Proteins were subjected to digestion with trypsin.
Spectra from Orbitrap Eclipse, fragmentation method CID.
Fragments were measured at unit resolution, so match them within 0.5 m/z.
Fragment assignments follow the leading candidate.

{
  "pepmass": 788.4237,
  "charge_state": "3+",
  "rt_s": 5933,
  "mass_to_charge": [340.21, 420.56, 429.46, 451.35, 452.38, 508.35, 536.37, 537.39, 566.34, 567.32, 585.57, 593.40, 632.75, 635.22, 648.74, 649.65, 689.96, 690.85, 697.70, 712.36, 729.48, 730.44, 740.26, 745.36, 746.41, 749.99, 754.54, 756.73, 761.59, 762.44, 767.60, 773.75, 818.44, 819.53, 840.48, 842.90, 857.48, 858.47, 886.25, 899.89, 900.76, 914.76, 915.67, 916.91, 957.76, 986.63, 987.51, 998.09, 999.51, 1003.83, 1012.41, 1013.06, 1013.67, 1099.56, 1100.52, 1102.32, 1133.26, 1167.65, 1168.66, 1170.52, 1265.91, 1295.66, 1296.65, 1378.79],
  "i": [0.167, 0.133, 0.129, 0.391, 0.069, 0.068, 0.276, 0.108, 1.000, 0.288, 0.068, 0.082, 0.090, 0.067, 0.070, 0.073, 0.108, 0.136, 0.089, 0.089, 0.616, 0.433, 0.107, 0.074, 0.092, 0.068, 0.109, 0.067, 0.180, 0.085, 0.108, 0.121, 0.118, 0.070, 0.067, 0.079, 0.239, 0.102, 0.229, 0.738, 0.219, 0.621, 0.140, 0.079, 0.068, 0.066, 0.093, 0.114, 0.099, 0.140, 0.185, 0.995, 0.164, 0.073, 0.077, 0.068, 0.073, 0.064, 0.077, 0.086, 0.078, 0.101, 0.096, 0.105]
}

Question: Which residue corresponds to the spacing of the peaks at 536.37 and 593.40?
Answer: With a residue mass of 57.02, glycine (G) matches the gap of 57.03.

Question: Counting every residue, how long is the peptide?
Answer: A total of 19 residues.

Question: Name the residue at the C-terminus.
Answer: Lysine, K.

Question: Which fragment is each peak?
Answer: 451.35 -> y1, 566.34 -> y2, 729.48 -> y3, 857.48 -> y4, 986.63 -> y5, 1099.56 -> y6, 773.75 -> y10²⁺, 886.25 -> y13²⁺, 914.76 -> y14²⁺, 1012.41 -> y16²⁺, 340.21 -> b3, 536.37 -> b5, 593.40 -> b6, 761.59 -> b8, 818.44 -> b9, 632.75 -> b13²⁺, 899.89 -> b17²⁺, 712.36 -> y3-NH3, 840.48 -> y4-NH3, 508.35 -> a5, 429.46 -> y4²⁺ or b10-H2O²⁺, 452.38 -> y1 13C, 537.39 -> b5 13C, 567.32 -> y2 13C, 762.44 -> b8 13C, 819.53 -> b9 13C, 858.47 -> y4 13C

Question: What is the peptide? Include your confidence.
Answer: LILPVGPAGGNQM[+15.9949]LEQYDK[+304.2071] (prob. 99%)